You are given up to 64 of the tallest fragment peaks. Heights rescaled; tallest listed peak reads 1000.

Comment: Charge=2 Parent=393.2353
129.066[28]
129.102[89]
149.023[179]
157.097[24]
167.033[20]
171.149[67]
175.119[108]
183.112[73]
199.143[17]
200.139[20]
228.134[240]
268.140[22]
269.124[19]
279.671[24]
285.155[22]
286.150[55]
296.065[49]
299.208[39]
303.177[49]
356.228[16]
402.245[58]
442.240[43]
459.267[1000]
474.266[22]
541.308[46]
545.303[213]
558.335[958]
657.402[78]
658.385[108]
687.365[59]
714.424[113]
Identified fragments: 175.119 (y1+); 303.177 (y2+); 402.245 (y3+); 459.267 (y4+); 558.335 (y5+); 279.671 (y5++); 657.402 (y6+); 714.424 (y7+); 129.066 (b2+); 228.134 (b3+); 286.150 (y2-NH3+); 442.240 (y4-NH3+); 541.308 (y5-NH3+); 200.139 (a3+); 129.102 (internal GV-CO); 157.097 (internal GV); 171.149 (internal VV-CO); 199.143 (internal VV); 285.155 (internal GVQ)
ID: AGVVGVQR, 99%
Mods: none; Monoisotopic mass: 784.4555 Da; Intensity explained: 79%; Bonds covered: 7 of 7; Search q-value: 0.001; Protein's organism: Spironucleus salmonicida

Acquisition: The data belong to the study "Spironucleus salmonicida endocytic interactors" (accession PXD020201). The material is from Spironucleus salmonicida. The protease used was trypsin. For these measurements the instrument was Orbitrap Fusion Lumos.